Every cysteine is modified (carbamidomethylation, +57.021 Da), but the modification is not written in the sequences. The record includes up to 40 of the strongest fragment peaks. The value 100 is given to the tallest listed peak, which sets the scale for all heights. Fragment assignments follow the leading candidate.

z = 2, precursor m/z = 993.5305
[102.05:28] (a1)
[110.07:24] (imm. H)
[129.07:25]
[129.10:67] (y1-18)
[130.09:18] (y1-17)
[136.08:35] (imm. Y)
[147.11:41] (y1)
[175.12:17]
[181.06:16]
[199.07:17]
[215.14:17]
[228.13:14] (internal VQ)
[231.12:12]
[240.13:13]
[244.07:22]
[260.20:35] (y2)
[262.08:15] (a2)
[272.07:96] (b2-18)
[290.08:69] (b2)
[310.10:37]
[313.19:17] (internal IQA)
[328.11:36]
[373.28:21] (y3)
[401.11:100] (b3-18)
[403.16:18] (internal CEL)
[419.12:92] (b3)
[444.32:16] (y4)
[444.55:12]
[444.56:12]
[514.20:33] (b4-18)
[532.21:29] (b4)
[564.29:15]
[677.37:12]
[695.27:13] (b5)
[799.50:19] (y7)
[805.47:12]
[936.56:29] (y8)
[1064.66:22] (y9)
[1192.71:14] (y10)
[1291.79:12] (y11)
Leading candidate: ECELYVQKHNIQALLK, confident, 99%
PTMs: only the fixed ones
Chemical formula: C88H144N24O26S
Matched intensity: 76%
Bond coverage: 12 of 15
Protein: cAMP-dependent protein kinase type I-alpha regulatory subunit (PRKAR1A, P10644)
Position in protein: 17-32
Organism: Homo sapiens
Measured neutral mass: 1985.046 Da

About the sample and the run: organism=Homo sapiens. Recorded for this sample: clinical group: histologically normal; time: fetal; material: ovary; extract: basic reversed-phase peptide fractionation; method: basic reversed-phase fractionation, LTQ Orbitrap Velos; fraction: 21. Enzyme used for proteolysis: trypsin. Fragmentation = HCD.